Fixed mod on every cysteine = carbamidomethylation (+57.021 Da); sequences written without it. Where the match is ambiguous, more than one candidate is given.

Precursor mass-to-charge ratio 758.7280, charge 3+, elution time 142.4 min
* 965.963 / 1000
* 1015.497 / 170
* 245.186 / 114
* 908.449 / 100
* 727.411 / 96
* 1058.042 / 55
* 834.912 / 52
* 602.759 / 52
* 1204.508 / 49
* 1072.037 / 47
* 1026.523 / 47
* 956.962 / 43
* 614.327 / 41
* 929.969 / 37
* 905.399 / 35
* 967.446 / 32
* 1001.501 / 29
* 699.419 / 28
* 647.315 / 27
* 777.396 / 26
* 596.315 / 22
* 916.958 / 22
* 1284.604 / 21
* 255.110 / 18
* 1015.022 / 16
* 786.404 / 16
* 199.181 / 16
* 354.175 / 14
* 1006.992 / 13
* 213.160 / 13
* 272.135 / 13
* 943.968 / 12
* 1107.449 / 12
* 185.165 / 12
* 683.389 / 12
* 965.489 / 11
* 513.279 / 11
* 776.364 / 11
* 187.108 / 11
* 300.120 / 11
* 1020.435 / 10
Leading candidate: DRVAATLPSDEELRDFDVLI
Confidence: secure, 99%
Chemical formula: C99H160N26O35
Monoisotopic mass: 2273.1539 Da
Intensity explained: 81%
Bonds covered: 12 of 19
Taxon: Caenorhabditis elegans
Precursor neutral mass: 2273.162 Da
Labelled peaks: 245.186 y2+; 272.135 b2+; 513.279 b5+; 614.327 b6+; 727.411 b7+; 1026.523 b10+; 1284.604 b12+; 777.396 b14++; 834.912 b15++; 908.449 b16++; 965.963 b17++; 1015.497 b18++; 1072.037 b19++; 943.968 y17-NH3++; 255.110 b2-NH3+; 354.175 b3-NH3+; 596.315 b6-H2O+; 956.962 b17-H2O++; 1006.992 b18-NH3++; 699.419 a7+; 185.165 internal VL-CO; 213.160 internal VL; 300.120 internal PSD

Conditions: The study's record names Caenorhabditis elegans and Homo sapiens. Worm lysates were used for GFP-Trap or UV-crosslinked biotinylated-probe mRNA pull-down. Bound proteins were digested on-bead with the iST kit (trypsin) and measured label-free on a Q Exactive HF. Proteins were cut into peptides with trypsin. Setup: Q Exactive HF, HCD.